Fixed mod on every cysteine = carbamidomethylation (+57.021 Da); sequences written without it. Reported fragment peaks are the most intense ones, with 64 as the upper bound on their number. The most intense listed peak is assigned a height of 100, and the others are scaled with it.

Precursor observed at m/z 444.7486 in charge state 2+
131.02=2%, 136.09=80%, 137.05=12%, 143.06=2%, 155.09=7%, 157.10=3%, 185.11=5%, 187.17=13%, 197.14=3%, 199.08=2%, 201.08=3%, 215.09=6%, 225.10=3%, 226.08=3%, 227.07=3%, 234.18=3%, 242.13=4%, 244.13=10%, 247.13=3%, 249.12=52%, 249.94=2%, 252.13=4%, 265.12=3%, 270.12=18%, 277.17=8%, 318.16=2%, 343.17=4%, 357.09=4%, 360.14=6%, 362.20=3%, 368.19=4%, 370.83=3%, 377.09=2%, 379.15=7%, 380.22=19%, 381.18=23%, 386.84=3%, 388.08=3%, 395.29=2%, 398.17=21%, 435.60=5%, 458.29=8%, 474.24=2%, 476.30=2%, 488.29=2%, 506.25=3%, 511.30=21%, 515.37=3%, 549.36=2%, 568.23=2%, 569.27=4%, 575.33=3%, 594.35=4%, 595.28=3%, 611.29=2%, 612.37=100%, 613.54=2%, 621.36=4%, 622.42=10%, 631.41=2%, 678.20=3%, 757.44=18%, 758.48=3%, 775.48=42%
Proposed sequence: LYTLQDK[+8.0142]
Confidence: secure, 99%
Modifications: a heavy SILAC label on K7; Molecular formula: C34[13C]6H65N7[15N]2O13; Monoisotopic mass: 887.4844 Da; Mass error: -2.0 ppm; Explained intensity: 69%; Bond coverage: 6 of 6; Organism: Homo sapiens; Neutral mass: 887.483 Da
Identified fragments: 155.09 (y1); 270.12 (y2); 398.17 (y3); 511.30 (y4); 612.37 (y5); 775.48 (y6); 277.17 (b2); 252.13 (y2-18); 380.22 (y3-18); 381.18 (y3-17); 594.35 (y5-18); 757.44 (y6-18); 360.14 (b3-18); 249.12 (a2); 136.09 (imm(Y)); 613.54 (y5+i)

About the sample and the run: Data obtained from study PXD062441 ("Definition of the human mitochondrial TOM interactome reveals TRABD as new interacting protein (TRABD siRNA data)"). Sample origin: Homo sapiens. The study maps the human mitochondrial TOM complex interactome and identifies TRABD as a new interactor. In this dataset, HEK293 cells were treated with TRABD siRNA or non-targeting siRNA, SILAC labelled, and lysates were mixed to measure the effect of TRABD knockdown on the cellular proteome, in four biological replicates with a label switch. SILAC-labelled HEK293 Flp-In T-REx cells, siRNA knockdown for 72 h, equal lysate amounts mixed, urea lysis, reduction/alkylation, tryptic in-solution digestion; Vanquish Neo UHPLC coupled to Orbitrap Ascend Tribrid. Sample conditions: strain: HEK293 Flp-In T-REx; material: whole cell lysate; medium: SILAC DMEM high glucose with 10% dialyzed FBS; time: 72 h after siRNA transfection; silac mix: TRABD siRNA versus non-targeting siRNA. Proteins were subjected to digestion with trypsin. Instrument used: Orbitrap Ascend. Fragmentation used: HCD. Fragment tolerance: 0.5 m/z.